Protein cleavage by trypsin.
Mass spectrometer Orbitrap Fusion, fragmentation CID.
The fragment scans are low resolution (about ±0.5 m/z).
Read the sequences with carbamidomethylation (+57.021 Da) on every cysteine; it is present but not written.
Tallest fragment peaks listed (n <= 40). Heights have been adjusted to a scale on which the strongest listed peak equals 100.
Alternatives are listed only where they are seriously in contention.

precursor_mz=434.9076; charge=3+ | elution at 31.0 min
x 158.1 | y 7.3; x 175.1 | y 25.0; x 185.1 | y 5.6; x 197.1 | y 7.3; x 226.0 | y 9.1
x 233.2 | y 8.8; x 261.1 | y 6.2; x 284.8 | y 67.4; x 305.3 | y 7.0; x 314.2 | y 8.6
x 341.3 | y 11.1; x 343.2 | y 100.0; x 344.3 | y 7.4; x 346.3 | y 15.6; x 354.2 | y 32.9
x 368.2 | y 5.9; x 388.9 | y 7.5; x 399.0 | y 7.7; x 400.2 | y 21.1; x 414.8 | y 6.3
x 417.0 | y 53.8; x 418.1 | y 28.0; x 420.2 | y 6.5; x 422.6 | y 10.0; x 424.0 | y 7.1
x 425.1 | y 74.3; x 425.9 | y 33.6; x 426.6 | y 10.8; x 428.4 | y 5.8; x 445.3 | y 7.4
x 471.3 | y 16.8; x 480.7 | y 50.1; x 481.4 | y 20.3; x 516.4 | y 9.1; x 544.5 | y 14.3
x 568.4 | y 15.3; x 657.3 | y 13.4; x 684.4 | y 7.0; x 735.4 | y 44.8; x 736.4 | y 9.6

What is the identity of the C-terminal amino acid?
It is arginine (R).

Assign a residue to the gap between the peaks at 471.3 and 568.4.
With a residue mass of 97.1, proline (P) matches the gap of 97.1.

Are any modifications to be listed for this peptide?
No modification to report.

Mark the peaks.
y1-NH3+ = 158.1, y1+ = 175.1, y5++ = 284.8, y6++ = 341.3, y3+ = 343.2, b8++ = 368.2, y7++ = 399.0, b9++ = 417.0, y4+ = 471.3, b10++ = 480.7, y5+ = 568.4, b8+ = 735.4, b8+ isotope = 736.4

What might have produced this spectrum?
#1 AGAIHGDLPQPAR, secure, 99%